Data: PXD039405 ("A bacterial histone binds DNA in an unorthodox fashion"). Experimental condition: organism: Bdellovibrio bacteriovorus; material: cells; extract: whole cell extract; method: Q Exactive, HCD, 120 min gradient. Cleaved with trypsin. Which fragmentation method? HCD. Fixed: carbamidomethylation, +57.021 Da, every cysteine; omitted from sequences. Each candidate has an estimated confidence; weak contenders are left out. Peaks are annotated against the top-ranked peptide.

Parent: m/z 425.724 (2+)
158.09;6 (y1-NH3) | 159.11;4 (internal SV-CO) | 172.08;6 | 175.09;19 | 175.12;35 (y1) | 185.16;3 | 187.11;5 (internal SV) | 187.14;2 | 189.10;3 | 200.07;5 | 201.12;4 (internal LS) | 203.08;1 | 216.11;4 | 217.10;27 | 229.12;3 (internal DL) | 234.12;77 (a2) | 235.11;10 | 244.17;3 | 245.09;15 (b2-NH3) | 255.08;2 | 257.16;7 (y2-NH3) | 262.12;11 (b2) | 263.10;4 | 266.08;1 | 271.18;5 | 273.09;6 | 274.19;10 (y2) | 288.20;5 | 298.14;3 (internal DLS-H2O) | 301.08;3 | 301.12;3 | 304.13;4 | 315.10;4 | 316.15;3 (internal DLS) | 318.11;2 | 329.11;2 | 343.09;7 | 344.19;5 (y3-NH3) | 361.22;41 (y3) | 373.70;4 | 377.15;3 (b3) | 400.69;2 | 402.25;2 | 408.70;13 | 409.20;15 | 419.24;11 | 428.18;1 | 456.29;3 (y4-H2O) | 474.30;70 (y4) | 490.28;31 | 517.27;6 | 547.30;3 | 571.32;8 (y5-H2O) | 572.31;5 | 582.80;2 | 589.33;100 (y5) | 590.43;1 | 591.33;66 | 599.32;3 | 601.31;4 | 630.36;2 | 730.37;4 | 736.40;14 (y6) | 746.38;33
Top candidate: NFDLSVR
Estimated confidence: 0.99
Modifications: none
Elemental formula: C37H59N11O12
Calculated mass: 849.4345 Da
Intensity explained: 55%
Backbone bonds with an ion: 6 of 6
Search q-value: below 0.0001
Protein: Phenylalanine--tRNA ligase beta subunit (pheT, Q6MMJ1)
Protein positions: 807-813